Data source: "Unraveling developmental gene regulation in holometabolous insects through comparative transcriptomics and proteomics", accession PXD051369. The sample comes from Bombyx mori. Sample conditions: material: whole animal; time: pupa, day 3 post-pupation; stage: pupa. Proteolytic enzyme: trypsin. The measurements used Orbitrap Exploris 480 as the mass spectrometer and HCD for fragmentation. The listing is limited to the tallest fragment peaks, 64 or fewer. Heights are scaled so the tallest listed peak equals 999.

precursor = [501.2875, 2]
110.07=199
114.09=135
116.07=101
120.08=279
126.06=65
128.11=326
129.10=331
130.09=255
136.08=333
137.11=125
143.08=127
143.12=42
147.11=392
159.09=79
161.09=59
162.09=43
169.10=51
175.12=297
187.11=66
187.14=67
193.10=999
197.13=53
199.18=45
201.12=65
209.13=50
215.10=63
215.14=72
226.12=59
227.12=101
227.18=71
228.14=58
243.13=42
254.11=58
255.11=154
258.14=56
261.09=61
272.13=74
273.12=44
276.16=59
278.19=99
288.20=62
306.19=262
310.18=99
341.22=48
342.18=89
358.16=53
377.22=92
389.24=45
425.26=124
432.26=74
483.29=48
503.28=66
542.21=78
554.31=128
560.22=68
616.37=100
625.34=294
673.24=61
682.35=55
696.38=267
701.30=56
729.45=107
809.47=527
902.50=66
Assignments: 129.10 [y1-H2O], 130.09 [y1-NH3], 147.11 [y1], 159.09 [W immonium], 187.11 [a2], 215.10 [b2], 432.26 [y3], 902.50 [y7]
Candidate: VDELIWVK
Estimated confidence: 0.90
Modified residues: none
Chemical formula: C48H76N10O13
Monoisotopic mass: 1000.5593 Da
Matched intensity: 16%
Bonds covered: 4 of 7
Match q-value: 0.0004
Observed mass: 1000.560 Da